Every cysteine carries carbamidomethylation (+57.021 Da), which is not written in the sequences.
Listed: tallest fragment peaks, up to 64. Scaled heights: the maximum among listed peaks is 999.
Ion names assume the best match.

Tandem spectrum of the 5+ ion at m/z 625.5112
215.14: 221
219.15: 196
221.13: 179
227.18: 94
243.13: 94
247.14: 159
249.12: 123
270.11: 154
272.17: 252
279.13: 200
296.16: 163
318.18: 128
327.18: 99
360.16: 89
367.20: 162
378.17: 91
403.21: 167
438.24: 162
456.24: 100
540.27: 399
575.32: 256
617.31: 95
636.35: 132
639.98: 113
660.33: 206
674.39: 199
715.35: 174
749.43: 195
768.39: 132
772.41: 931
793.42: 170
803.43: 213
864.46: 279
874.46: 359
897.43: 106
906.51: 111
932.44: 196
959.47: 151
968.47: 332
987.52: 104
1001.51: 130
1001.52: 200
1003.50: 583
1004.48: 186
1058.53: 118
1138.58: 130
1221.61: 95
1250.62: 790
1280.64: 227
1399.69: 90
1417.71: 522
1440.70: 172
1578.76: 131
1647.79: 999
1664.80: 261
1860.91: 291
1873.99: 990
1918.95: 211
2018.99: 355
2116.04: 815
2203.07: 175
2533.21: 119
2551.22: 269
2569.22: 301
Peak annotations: 215.14 [a2] | 243.13 [b2] | 270.11 [int(PDG)] | 296.16 [b3-H2O] | 318.18 [int(VFA)] | 367.20 [b4-H2O] | 438.24 [b5-H2O] | 456.24 [b5] | 636.35 [y6] | 639.98 [y18(3+)] | 749.43 [y7] | 864.46 [y8] | 959.47 [y18(2+)] | 1001.52 [y9] | 1058.53 [y20(2+)] | 1138.58 [y10] | 1440.70 [y13] | 1664.80 [y15] | 1860.91 [y17] | 2018.99 [y19] | 2116.04 [y20] | 2203.07 [y21] | 2551.22 [y25-H2O] | 2569.22 [y25]
Candidate sequences:
1. ELAAAVPDGPSPTGPVSHSSQHHDLSVFAGR [99%]
Mods: none
Elemental formula: C135H207N41O45
Monoisotopic mass: 3122.5170 Da
Precursor mass error: +0.8 ppm
Share of listed intensity explained: 32%
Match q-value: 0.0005
Source protein: Ferredoxin--NADP reductase (SRIMR7_22015, A0ABY3Z3J4)
Protein's organism: Streptomyces rimosus
Neutral mass: 3122.520 Da
Residues whose order the peaks leave open: E1-L2, P7-P10, P15-V16, S17-H18, S19-Q21, S26-R31

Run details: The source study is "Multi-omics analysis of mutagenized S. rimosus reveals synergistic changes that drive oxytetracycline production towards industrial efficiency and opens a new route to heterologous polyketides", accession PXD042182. The biological material was derived from Streptomyces rimosus subsp. rimosus. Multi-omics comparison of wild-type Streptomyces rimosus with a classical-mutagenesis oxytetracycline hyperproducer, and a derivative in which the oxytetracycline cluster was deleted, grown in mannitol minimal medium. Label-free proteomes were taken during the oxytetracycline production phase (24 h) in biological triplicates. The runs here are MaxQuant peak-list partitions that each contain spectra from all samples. Digested with trypsin. The instrument in this experiment was Q Exactive HF. Peaks come from MaxQuant's processed lists, in which most multiply charged fragments are given as 1+.